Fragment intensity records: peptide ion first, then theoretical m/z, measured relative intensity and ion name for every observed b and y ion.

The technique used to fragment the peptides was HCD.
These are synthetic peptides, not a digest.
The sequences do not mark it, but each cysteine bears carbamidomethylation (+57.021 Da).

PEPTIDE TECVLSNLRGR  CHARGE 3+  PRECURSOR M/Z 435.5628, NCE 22
231.098 15 b2
308.188 1 y5(2+)
351.704 5 y6(2+)
391.128 3 b3
408.246 15 y7(2+)
457.780 17 y8(2+)
490.197 1 b4
537.795 100 y9(2+)
602.317 9 y10(2+)

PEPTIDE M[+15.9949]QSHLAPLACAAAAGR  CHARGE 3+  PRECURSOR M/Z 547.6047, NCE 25
175.119 3 y1
223.130 1 y5(2+)
232.140 7 y2
258.648 3 y6(2+)
276.101 1 b2
303.178 23 y3
307.142 3 b5(2+)
338.663 33 y7(2+)
342.660 17 b6(2+)
374.215 48 y4
391.187 47 b7(2+)
445.252 100 y5
447.729 43 b8(2+)
479.250 38 y10(2+)
483.247 50 b9(2+)
500.192 5 b4
514.769 1 y11(2+)
516.289 90 y6
563.263 26 b10(2+)
571.311 1 y12(2+)
598.781 20 b11(2+)
613.276 10 b5
634.300 12 b12(2+)
669.818 4 b13(2+)
676.320 79 y7
683.356 1 y14(2+)
684.313 80 b6
705.337 1 b14(2+)
747.357 47 y8
781.366 1 b7
860.441 5 y9
894.450 32 b8
957.493 8 y10
965.487 53 b9
1125.518 4 b10
1196.555 1 b11

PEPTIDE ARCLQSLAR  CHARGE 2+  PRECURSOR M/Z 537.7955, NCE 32
175.119 86 y1
228.146 23 b2
246.156 13 y2
315.163 3 b5(2+)
358.679 12 b6(2+)
359.240 9 y3
388.176 9 b3
415.221 6 b7(2+)
424.226 8 y7(2+)
446.272 31 y4
450.740 3 b8(2+)
501.260 8 b4
502.277 10 y8(2+)
574.331 41 y5
629.319 17 b5
687.415 35 y6
716.351 33 b6
829.435 47 b7
847.445 100 y7
900.472 65 b8

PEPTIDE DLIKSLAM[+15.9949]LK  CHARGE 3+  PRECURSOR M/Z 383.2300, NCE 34
147.113 38 y1
229.118 6 b2
260.197 25 y2
371.229 8 b7(2+)
403.744 51 y7(2+)
460.286 100 y8(2+)
478.269 11 y4
516.828 46 y9(2+)
678.385 25 y6

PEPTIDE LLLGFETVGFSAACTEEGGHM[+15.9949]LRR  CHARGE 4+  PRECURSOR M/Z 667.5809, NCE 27
175.119 3 y1
227.175 45 b2
340.259 4 b3
397.281 4 b4
421.724 3 y7(2+)
454.540 11 y11(3+)
478.219 9 y12(3+)
486.246 4 y8(2+)
501.898 3 y13(3+)
530.909 9 y14(3+)
544.349 5 b5
550.767 7 y9(2+)
579.931 6 y15(3+)
601.291 32 y10(2+)
673.392 6 b6
681.306 51 y11(2+)
716.825 69 y12(2+)
752.343 58 y13(2+)
774.440 16 b7
795.859 79 y14(2+)
814.383 7 y22(3+)
869.393 22 y15(2+)
897.904 100 y16(2+)
930.529 11 b9
947.438 17 y17(2+)
997.962 16 y18(2+)
1077.598 4 b10

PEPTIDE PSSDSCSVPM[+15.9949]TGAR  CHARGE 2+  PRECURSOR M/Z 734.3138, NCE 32
175.119 4 y1
185.092 17 b2
246.156 1 y2
272.124 6 b3
303.178 6 y3
387.151 27 b4
404.225 6 y4
474.183 9 b5
497.726 1 y9(2+)
551.261 3 y5
634.214 5 b6
642.271 1 y12(2+)
648.313 100 y6
685.787 1 y13(2+)
721.246 5 b7
747.382 11 y7
820.314 10 b8
834.414 22 y8
917.367 1 b9
994.444 15 y9
1081.476 18 y10
1196.503 8 y11
1283.536 15 y12
1293.509 1 b13
1370.568 12 y13

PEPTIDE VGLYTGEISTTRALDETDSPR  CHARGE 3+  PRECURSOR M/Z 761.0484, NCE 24
157.097 5 b2
175.119 1 y1
270.181 27 b3
272.172 1 y2
359.204 9 y3
433.245 9 b4
474.231 1 y4
534.292 5 b5
575.278 2 y5
580.289 2 y10(2+)
591.314 1 b6
630.813 2 y11(2+)
639.838 2 b12(2+)
675.357 2 b13(2+)
681.336 5 y12(2+)
704.321 8 y6
720.356 3 b7
724.852 21 y13(2+)
731.899 1 b14(2+)
781.394 20 y14(2+)
789.412 1 b15(2+)
819.348 5 y7
833.440 3 b8
845.916 12 y15(2+)
853.933 1 b16(2+)
874.427 71 y16(2+)
904.457 1 b17(2+)
920.472 1 b9
924.950 100 y17(2+)
932.432 1 y8
961.971 1 b18(2+)
1003.469 1 y9
1005.487 1 b19(2+)
1006.482 69 y18(2+)
1054.013 1 b20(2+)
1063.024 8 y19(2+)
1091.535 20 y20(2+)

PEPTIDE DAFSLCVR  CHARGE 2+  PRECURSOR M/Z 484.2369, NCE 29
175.119 7 y1
187.071 21 b2
274.155 1 y4(2+)
274.187 3 y2
334.140 6 b3
391.205 8 y6(2+)
421.172 2 b4
434.218 24 y3
547.302 40 y4
634.334 100 y5
781.403 44 y6

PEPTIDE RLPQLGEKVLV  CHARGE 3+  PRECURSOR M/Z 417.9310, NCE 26
118.086 21 y1
184.126 7 b3(2+)
231.170 5 y2
248.156 11 b4(2+)
270.192 45 b2
304.698 1 b5(2+)
322.703 1 y6(2+)
333.208 1 b6(2+)
367.245 3 b3
379.245 1 y7(2+)
458.334 6 y4
461.777 3 b8(2+)
491.800 1 y9(2+)
495.304 100 b4
511.311 32 b9(2+)
567.853 14 b10(2+)
587.376 7 y5
608.388 10 b5
644.398 41 y6
665.409 4 b6
757.482 11 y7
794.452 15 b7
922.547 7 b8